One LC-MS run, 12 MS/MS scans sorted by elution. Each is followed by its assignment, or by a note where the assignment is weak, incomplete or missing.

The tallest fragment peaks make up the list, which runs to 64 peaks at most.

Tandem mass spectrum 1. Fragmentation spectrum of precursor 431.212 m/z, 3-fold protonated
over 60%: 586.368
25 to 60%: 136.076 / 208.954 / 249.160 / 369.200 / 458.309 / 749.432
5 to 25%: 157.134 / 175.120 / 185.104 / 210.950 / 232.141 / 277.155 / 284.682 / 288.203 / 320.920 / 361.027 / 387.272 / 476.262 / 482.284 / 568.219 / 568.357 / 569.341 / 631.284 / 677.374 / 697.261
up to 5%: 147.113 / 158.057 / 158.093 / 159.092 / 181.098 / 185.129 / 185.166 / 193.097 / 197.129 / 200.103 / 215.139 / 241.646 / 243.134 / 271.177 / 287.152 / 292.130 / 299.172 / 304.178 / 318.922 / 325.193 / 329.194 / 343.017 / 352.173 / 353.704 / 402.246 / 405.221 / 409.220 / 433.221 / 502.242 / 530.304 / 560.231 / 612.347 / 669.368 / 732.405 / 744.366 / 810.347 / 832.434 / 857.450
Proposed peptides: not identified

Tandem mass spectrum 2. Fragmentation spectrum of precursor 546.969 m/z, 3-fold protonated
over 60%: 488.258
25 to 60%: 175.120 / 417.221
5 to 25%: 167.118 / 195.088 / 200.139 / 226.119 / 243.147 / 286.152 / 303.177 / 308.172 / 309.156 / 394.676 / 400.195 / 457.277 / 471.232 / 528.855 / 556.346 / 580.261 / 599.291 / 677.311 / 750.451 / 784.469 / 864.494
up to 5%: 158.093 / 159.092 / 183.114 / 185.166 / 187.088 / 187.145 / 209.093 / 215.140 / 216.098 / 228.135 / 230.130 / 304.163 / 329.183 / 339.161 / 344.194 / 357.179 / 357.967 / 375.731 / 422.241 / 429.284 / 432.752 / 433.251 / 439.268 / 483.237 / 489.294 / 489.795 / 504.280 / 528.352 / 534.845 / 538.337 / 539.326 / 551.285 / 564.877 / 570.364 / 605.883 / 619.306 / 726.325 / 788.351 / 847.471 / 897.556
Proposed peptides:
* KNTIVKNLEE[-18.0106]ANQR: 80%
* KNTIVKNLE[-18.0106]EANQR: 5%
The fragments leave the site open.
Organism: Chlamydomonas reinhardtii
Peak labels, taking the likeliest candidate: 158.09 = y1-NH3, 175.12 = y1, 187.15 = int TI-CO, 200.14 = int NL-CO, 215.14 = int TI, 216.10 = int NT, 226.12 = b2-NH3, 228.14 = int NL, 243.15 = b2, 286.15 = y2-NH3, 303.18 = y2, 329.18 = int NTI, 344.19 = b3, 357.18 = int NLE, 400.20 = y3-NH3, 417.22 = y3, 429.28 = a4, 439.27 = b4-H2O, 457.28 = b4, 471.23 = y4-NH3, 488.26 = y4, 528.35 = a5, 538.34 = b5-H2O, 556.35 = b5, 599.29 = y5

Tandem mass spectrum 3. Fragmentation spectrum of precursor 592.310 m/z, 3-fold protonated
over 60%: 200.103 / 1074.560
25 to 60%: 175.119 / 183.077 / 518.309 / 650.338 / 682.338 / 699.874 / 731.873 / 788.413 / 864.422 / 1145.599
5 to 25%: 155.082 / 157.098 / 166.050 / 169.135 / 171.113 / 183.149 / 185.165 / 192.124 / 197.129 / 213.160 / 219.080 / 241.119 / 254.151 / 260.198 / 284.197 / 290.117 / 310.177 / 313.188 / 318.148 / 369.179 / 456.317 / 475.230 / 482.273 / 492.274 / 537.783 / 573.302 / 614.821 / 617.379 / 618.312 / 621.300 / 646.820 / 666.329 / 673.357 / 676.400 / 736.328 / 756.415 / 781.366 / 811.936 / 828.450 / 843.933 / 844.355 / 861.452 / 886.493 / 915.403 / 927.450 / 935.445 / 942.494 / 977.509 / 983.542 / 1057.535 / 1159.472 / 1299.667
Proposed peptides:
* AQLVAM[+15.9949]APIKDEW[+31.9898]VR: 85%
Modified residues: oxidation on M6 and dioxidation on W13; Calculated monoisotopic mass: 1773.9084 Da; Share of listed intensity explained: 71%; Organism: Chlamydomonas reinhardtii
Peak labels: 171.11 = int VA, 175.12 = y1, 183.08 = b2-NH3, 185.17 = int LV-CO, 200.10 = b2, 213.16 = int LV, 219.08 = int AM[+15.9949], 284.20 = int LVA, 290.12 = int AM[+15.9949]A, 313.19 = b3, 318.15 = int VAM[+15.9949], 475.23 = y3-NH3, 537.78 = y8++, 573.30 = y9++, 614.82 = y10-CH4SO++, 621.30 = y4, 646.82 = y10++, 650.34 = y11-CH4SO++, 682.34 = y11++, 699.87 = y12-CH4SO++, 731.87 = y12++, 736.33 = y5, 756.42 = y13-CH4SO++, 788.41 = y13++, 843.93 = y14-NH3++, 864.42 = y6, 977.51 = y7, 1057.54 = y8-NH3, 1074.56 = y8, 1145.60 = y9, 1299.67 = y11-CH4SO

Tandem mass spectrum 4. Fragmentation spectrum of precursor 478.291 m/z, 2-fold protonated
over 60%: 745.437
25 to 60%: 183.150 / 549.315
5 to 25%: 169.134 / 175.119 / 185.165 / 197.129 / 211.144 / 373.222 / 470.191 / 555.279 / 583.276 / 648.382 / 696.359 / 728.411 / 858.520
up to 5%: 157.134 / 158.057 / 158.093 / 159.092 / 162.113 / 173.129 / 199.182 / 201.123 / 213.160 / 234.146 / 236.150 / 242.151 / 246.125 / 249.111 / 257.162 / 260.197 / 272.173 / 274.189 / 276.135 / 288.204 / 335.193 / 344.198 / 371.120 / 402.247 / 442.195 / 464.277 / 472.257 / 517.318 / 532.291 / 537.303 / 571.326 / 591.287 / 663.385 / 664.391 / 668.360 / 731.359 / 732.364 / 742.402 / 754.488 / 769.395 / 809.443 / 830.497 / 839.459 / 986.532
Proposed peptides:
* PLPVFQVR: 99%
Modified residues: none; Calculated monoisotopic mass: 954.5651 Da; Share of listed intensity explained: 76%; Organism: Chlamydomonas reinhardtii
Peak labels: 158.09 = y1-NH3, 169.13 = int PV-CO, 175.12 = y1, 183.15 = a2, 197.13 = int PV, 211.14 = b2, 257.16 = y2-NH3, 274.19 = y2, 276.14 = int FQ, 344.20 = int PVF, 373.22 = y6++, 402.25 = y3, 472.26 = int PVFQ, 532.29 = y4-NH3, 549.32 = y4, 571.33 = int PVFQV, 648.38 = y5, 728.41 = y6-NH3, 745.44 = y6, 858.52 = y7

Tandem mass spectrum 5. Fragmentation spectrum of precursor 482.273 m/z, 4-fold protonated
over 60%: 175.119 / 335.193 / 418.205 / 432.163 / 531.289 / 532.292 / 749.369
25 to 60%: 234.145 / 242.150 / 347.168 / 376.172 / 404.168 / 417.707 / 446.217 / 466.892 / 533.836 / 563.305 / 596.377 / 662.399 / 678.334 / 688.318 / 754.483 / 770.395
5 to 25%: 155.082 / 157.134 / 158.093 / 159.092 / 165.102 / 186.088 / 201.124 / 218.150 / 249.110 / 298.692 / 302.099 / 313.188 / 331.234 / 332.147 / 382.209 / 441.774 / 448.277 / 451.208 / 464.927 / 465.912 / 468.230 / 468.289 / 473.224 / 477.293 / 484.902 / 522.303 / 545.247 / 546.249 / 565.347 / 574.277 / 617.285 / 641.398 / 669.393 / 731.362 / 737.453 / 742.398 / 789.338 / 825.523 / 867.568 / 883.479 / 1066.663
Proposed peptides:
* ASARPTWLPGLNPPAHLK: 80%
Peak labels: 159.09 = imm(W), 468.29 = y4, 522.30 = y10++, 565.35 = y5, 662.40 = y6, 742.40 = a7, 770.40 = b7, 883.48 = b8

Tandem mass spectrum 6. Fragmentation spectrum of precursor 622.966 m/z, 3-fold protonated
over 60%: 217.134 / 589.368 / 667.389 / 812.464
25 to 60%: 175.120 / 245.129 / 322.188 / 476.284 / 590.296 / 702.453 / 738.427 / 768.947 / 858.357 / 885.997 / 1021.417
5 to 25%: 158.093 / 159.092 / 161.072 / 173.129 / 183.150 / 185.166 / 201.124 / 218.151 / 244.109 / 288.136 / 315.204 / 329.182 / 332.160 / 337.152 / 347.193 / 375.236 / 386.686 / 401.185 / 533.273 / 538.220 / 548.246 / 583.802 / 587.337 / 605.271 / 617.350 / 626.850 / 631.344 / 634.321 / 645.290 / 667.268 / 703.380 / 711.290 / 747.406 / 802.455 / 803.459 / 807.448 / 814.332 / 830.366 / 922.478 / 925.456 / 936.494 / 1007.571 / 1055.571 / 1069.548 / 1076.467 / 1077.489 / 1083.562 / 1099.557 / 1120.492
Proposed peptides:
* KAQTEEFYVITWEAK plus an aluminium ion in place of three protons (+23.958 Da), site not determined: 90%
Organism: Chlamydomonas reinhardtii
Peak labels: 159.09 = imm(W), 201.12 = y2-NH3, 218.15 = y2, 329.18 = y3-H2O, 347.19 = y3, 533.27 = y4, 634.32 = y5, 711.29 = b6, 747.41 = y6, 830.37 = a7, 858.36 = b7, 1021.42 = b8, 1120.49 = b9

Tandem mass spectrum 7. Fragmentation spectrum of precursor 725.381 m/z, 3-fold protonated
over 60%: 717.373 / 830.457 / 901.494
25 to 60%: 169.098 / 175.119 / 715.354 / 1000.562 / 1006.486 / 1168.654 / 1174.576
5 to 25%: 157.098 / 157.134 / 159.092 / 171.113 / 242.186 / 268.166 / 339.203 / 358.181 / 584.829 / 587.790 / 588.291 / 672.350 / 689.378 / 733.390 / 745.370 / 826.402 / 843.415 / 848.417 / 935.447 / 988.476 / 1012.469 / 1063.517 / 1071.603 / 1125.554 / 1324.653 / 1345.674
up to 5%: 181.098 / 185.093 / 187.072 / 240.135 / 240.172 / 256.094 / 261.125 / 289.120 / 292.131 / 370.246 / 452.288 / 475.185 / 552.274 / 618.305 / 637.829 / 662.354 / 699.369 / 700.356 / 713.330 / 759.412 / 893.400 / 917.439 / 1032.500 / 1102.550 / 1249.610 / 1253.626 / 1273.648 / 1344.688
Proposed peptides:
* LKQYEADSAPAVALKATME[-18.0106]R: 20%
* LKQYEADSAPAVALKAT[-18.0106]MER: 5%
The fragments leave the site open.
Peak labels, taking the likeliest candidate: 169.10 = int AP, 171.11 = int AV, 175.12 = y1, 187.07 = int AD, 240.14 = int APA, 242.19 = b2, 268.17 = int PAV, 292.13 = int QY, 339.20 = int APAV, 370.25 = b3, 452.29 = int PAVAL, 552.27 = b10++, 584.83 = y11++, 587.79 = b11++, 588.29 = b11++ isotope, 662.35 = b5, 699.37 = y6-H2O, 717.37 = y6, 733.39 = b6, 830.46 = y7, 848.42 = b7, 901.49 = y8, 917.44 = b8-H2O, 935.45 = b8, 988.48 = b9-H2O, 1000.56 = y9, 1006.49 = b9, 1071.60 = y10, 1168.65 = y11, 1174.58 = b11, 1273.65 = b12, 1344.69 = b13

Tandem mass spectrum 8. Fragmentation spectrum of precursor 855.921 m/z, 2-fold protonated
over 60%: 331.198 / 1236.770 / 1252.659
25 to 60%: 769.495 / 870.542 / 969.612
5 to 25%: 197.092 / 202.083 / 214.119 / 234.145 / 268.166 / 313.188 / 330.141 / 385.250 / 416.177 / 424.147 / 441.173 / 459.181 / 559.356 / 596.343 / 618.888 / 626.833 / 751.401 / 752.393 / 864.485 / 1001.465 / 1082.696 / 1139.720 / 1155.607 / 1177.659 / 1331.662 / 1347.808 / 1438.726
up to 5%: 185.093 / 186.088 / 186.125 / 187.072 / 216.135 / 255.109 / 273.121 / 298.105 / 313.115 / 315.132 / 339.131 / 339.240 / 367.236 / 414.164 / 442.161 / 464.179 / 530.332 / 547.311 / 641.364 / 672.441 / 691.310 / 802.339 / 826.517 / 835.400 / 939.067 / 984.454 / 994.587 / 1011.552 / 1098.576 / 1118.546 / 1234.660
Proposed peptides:
* GSQGEPGSFLGFEASLK: 90%
* GSQGEPGSFLGFEALSK: 10%
These differ by one swap of neighbours.
Modified residues: none; Calculated monoisotopic mass: 1709.8261 Da; Share of listed intensity explained: 23%; Organism: Chlamydomonas reinhardtii
Peak labels, taking the likeliest candidate: 255.11 = b3-H2O, 273.12 = b3, 313.12 = b4-NH3, 315.13 = int QGE, 330.14 = b4, 441.17 = b5-H2O, 442.16 = b5-NH3, 459.18 = b5, 547.31 = y5, 626.83 = y12++, 751.40 = y7, 864.49 = y8, 1011.55 = y9, 1098.58 = y10, 1155.61 = y11, 1234.66 = y12-H2O, 1252.66 = y12, 1438.73 = y14

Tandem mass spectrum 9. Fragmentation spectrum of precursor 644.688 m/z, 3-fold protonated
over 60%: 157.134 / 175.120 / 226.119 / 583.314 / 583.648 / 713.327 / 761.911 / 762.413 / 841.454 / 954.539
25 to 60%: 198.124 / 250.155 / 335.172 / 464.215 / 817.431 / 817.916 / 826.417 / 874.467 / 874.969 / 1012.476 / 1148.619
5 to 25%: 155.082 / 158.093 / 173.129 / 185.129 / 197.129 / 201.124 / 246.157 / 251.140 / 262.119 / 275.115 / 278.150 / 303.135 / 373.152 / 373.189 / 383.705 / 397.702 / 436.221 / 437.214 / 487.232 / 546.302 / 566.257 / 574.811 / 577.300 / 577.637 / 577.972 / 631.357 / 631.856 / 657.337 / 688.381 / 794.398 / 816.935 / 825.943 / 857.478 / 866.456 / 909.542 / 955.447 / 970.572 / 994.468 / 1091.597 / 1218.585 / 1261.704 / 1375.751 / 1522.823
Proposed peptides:
* AIPQFNLGHLE[-18.0106]QLDKAR: 55%
* AIPQFNLGHLEQLD[-18.0106]KAR: 35%
The fragments leave the site open.
Organism: Chlamydomonas reinhardtii
Peak labels, taking the likeliest candidate: 157.13 = a2, 158.09 = y1-NH3, 175.12 = y1, 185.13 = b2, 246.16 = y2, 373.19 = int PQF, 487.23 = int PQFN, 546.30 = b10++, 574.81 = y10++, 583.31 = y15+++, 583.65 = y15+++ isotope, 631.36 = y11++, 631.86 = y11++ isotope, 657.34 = b12-NH3++, 688.38 = y12++, 761.91 = y13++, 762.41 = y13++ isotope, 816.94 = y14-H2O++, 817.43 = y14-NH3++, 825.94 = y14++, 841.45 = b8, 874.47 = y15++, 874.97 = y15++ isotope, 954.54 = y8, 1091.60 = b10, 1148.62 = y10, 1261.70 = y11, 1375.75 = y12, 1522.82 = y13

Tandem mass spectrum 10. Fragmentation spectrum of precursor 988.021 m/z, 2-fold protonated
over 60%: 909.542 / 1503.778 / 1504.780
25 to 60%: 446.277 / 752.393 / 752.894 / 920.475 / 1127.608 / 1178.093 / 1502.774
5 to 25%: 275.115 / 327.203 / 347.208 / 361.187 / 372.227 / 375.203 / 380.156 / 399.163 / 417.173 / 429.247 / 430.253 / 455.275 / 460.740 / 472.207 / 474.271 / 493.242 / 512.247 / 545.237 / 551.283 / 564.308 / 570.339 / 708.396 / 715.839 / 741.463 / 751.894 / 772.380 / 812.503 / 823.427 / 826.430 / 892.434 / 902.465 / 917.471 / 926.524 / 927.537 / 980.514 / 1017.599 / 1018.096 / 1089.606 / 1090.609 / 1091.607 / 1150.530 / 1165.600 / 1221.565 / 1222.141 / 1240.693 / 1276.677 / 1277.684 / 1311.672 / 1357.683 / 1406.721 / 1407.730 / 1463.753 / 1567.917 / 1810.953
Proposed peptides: unassigned

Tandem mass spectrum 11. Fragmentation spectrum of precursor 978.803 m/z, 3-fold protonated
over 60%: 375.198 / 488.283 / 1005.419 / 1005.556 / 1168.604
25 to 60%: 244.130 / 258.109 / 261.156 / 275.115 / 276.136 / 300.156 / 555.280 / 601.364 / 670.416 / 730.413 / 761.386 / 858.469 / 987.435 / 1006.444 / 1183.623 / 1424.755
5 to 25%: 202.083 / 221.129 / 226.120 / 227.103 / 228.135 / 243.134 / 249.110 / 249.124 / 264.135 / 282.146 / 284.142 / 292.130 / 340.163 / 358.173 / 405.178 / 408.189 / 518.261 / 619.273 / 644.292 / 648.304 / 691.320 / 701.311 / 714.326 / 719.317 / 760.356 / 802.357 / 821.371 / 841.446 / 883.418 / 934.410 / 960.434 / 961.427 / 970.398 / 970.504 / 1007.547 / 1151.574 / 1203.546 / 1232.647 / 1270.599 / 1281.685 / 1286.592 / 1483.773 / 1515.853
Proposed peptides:
* SGFSGPWTNAPTTFSN[+0.9840]LYFQELLNNK: 80%
* SGFSGPWTNAPTTFSNLYFQELLNNK at M+1: 5%
Either deamidation, or the instrument picked a heavier isotope.
Organism: Chlamydomonas reinhardtii
Peak labels, taking the likeliest candidate: 221.13 = int TF-CO, 228.14 = int LN, 243.13 = int EL, 244.13 = y2-NH3, 249.12 = int TF, 258.11 = int QE, 261.16 = y2, 264.14 = a3, 276.14 = int FQ, 282.15 = int PTT-H2O, 284.14 = int PW, 292.13 = b3, 300.16 = int PTT, 358.17 = y3-NH3, 375.20 = y3, 405.18 = int FQE, 488.28 = y4, 518.26 = int FQEL, 601.36 = y5, 691.32 = a7, 701.31 = b7-H2O, 719.32 = b7, 730.41 = y6, 802.36 = b8-H2O, 841.45 = y7-NH3, 858.47 = y7, 934.41 = b9, 987.44 = b10-H2O, 1151.57 = y9-NH3, 1168.60 = y9, 1203.55 = b12, 1281.69 = y10, 1286.59 = b13-H2O

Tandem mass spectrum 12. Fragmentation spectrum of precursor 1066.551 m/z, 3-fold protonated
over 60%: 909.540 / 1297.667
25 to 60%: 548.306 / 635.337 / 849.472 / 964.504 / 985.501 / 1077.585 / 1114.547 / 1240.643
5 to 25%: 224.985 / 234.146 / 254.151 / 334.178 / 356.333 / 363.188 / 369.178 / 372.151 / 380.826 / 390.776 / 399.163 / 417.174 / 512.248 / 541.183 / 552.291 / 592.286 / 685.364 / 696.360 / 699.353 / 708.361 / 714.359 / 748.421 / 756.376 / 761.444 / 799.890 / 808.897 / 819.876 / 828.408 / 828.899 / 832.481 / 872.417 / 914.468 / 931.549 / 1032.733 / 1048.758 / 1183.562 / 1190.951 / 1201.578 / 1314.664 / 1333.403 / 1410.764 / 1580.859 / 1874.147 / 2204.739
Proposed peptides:
* LPGVDVDAFAESLTNSGLLGYIDTLSGGSISK at M+1: 98%
Modified residues: none; Calculated monoisotopic mass: 3195.6187 Da; Share of listed intensity explained: 55%; Organism: Chlamydomonas reinhardtii
Peak labels: 234.15 = y2, 254.15 = int PGV, 334.18 = int LGY, 369.18 = int PGVD, 548.31 = y6, 635.34 = y7, 696.36 = b7, 748.42 = y8, 849.47 = y9, 914.47 = b9, 964.50 = y10, 985.50 = b10, 1077.59 = y11, 1114.55 = b11, 1183.56 = b12-H2O, 1201.58 = b12, 1240.64 = y12, 1297.67 = y13, 1314.66 = b13, 1410.76 = y14, 1580.86 = y16

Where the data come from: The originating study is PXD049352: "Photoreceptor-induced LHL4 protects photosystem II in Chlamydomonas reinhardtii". The biological source of the sample is Chlamydomonas reinhardtii. The protein sample was treated with trypsin for digestion. The measurements were made on Orbitrap Exploris 480.